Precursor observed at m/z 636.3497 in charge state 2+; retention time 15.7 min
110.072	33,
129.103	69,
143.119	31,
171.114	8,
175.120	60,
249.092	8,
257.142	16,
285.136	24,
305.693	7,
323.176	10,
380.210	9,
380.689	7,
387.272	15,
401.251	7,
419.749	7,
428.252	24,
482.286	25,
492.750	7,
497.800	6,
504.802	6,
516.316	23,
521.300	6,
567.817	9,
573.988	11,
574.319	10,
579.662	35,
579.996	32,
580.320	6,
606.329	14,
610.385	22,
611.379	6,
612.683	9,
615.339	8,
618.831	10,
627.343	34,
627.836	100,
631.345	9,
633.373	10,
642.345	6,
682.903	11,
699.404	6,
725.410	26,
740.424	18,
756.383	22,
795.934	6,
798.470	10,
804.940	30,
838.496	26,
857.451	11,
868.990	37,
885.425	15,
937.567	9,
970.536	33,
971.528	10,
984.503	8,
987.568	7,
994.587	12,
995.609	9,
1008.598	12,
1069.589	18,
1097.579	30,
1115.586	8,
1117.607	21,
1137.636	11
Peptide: HFLSRDEVLR (very high, 99%)
Modifications: none
Molecular formula: C56H90N18O16
Theoretical neutral mass: 1270.6782 Da
Error: +5.2 ppm
Cleavages seen: 7 of 9
Protein: Biotin attachment protein (DVU_2224, Q729X3)
Location: 98-107
Organism: Nitratidesulfovibrio vulgaris
Residues the ladder does not order: L3-R5
Identified fragments:
110.072	33 [immonium H],
129.103	69 [unknown],
143.119	31 [unknown],
171.114	8 [unknown],
175.120	60 [y1+],
249.092	8 [unknown],
257.142	16 [a2+],
285.136	24 [b2+],
305.693	7 [unknown],
323.176	10 [unknown],
380.210	9 [b3-H2O+],
380.689	7 [unknown],
387.272	15 [y3+],
401.251	7 [unknown],
419.749	7 [unknown],
428.252	24 [unknown],
482.286	25 [unknown],
492.750	7 [b8++],
497.800	6 [unknown],
504.802	6 [unknown],
516.316	23 [y4+],
521.300	6 [unknown],
567.817	9 [y9++],
573.988	11 [unknown],
574.319	10 [unknown],
579.662	35 [unknown],
579.996	32 [unknown],
580.320	6 [unknown],
606.329	14 [unknown],
610.385	22 [unknown],
611.379	6 [unknown],
612.683	9 [unknown],
615.339	8 [unknown],
618.831	10 [unknown],
627.343	34 [precursor-H2O++],
627.836	100 [precursor-NH3++],
631.345	9 [y5+],
633.373	10 [unknown],
642.345	6 [unknown],
682.903	11 [unknown],
699.404	6 [unknown],
725.410	26 [unknown],
740.424	18 [unknown],
756.383	22 [b6+],
795.934	6 [unknown],
798.470	10 [unknown],
804.940	30 [unknown],
838.496	26 [unknown],
857.451	11 [y7-NH3+],
868.990	37 [unknown],
885.425	15 [b7+],
937.567	9 [unknown],
970.536	33 [y8-NH3+],
971.528	10 [unknown],
984.503	8 [b8+],
987.568	7 [y8+],
994.587	12 [unknown],
995.609	9 [unknown],
1008.598	12 [unknown],
1069.589	18 [unknown],
1097.579	30 [b9+],
1115.586	8 [unknown],
1117.607	21 [y9-NH3+],
1137.636	11 [unknown]
Probable co-eluting peptide: AVKEDVKEAVLDKGLHR (3+, m/z 636.37): 171.114: b2+ | 428.252: b4+ | 482.286: y4+ | 610.385: y5+ | 642.345: b6+ | 725.410: y6+ | 838.496: y7+ | 937.567: y8+ | 1008.598: y9+ | 1069.589: b10+ | 1137.636: y10+

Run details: Species in the dataset: Nitratidesulfovibrio vulgaris str. Hildenborough and Methanococcus maripaludis S2. Sample details: material: whole cells; medium: CCMA medium, anaerobic, 37 °C; time: stationary phase. The proteins had been digested by trypsin. Setup: Orbitrap Exploris 480, HCD.